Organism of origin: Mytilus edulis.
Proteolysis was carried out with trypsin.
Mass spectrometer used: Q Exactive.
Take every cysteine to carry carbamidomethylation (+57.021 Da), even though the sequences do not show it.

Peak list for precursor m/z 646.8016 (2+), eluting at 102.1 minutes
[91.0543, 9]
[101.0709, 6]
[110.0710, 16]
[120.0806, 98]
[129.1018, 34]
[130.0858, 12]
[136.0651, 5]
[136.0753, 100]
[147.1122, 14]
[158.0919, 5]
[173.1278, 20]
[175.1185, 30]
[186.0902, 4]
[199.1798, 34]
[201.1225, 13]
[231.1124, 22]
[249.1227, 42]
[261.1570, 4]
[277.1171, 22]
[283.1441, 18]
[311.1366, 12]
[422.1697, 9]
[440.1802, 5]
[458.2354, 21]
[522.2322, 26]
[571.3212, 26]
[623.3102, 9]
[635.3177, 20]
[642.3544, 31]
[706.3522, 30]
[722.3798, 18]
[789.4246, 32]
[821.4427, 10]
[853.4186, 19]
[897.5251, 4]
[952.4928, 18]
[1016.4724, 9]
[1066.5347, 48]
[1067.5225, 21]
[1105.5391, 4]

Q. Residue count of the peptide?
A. Its length is 10 residues.

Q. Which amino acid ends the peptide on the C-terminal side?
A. Arginine, R.

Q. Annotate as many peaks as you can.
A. Imm-F at 120.08 | Imm-Y at 136.08 | y1-NH3 at 158.09 | y1 at 175.12 | a2 at 249.12 | b2 at 277.12 | int. FY-CO at 283.14 | int. FY at 311.14 | b3-H2O at 422.17 | b3 at 440.18 | y4-CH4SO at 458.24 | y4 at 522.23 | y5-CH4SO at 571.32 | y5 at 635.32 | y6-CH4SO at 642.35 | y6 at 706.35 | y7-CH4SO at 789.42 | y7 at 853.42

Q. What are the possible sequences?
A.
1. EFYFAIAM[Oxidation]ER (99%)

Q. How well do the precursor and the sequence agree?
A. We calculate m/z 646.8026, so the error is -1.6 ppm.